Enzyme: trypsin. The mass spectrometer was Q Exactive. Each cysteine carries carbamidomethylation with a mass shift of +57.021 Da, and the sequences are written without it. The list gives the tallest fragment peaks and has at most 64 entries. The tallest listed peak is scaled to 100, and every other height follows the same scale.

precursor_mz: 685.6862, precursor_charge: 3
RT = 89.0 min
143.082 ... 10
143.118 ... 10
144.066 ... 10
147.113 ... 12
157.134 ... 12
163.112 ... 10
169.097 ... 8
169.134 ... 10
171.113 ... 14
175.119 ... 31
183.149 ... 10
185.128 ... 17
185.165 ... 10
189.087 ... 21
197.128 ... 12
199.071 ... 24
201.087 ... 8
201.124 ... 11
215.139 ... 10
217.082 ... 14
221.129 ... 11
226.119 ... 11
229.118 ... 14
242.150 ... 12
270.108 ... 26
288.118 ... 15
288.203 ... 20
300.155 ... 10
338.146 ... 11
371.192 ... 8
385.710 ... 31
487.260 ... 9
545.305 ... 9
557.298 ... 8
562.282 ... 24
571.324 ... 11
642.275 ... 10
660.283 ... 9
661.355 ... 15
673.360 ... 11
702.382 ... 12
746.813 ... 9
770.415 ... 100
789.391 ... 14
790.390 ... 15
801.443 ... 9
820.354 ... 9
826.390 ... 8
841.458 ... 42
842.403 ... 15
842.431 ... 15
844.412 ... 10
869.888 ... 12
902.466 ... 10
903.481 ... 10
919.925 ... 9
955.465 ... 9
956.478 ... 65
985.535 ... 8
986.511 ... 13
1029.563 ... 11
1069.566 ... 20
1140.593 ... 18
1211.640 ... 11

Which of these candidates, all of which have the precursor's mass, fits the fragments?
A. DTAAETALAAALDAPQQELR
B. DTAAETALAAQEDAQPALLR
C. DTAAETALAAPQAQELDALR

A fits best. A count of matched b and y ions gives 15 for A, 8 for B and 8 for C.

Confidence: 99%
Peak identities:
m/z 175.119: y1 +R
m/z 288.203: y2 +L
m/z 545.305: y4 +QE
m/z 673.360: y5 +Q
m/z 770.415: y6 +P
m/z 385.710: y6++
m/z 841.458: y7 +A
m/z 956.478: y8 +D
m/z 1069.566: y9 +L
m/z 1140.593: y10 +A
m/z 1211.640: y11 +A
m/z 217.082: b2 +DT
m/z 288.118: b3 +A
m/z 660.283: b7
m/z 844.412: b9 +LA
m/z 199.071: b2-H2O
m/z 270.108: b3-H2O
m/z 642.275: b7-H2O
m/z 826.390: b9-H2O
m/z 189.087: a2
m/z 143.082: int. AA
m/z 157.134: int. AL-CO
m/z 169.097: int. AP
m/z 185.128: int. AL
m/z 201.087: int. AE
m/z 201.124: int. LD-CO
m/z 226.119: int. PQ
m/z 229.118: int. LD
m/z 300.155: int. ALD
m/z 371.192: int. QEL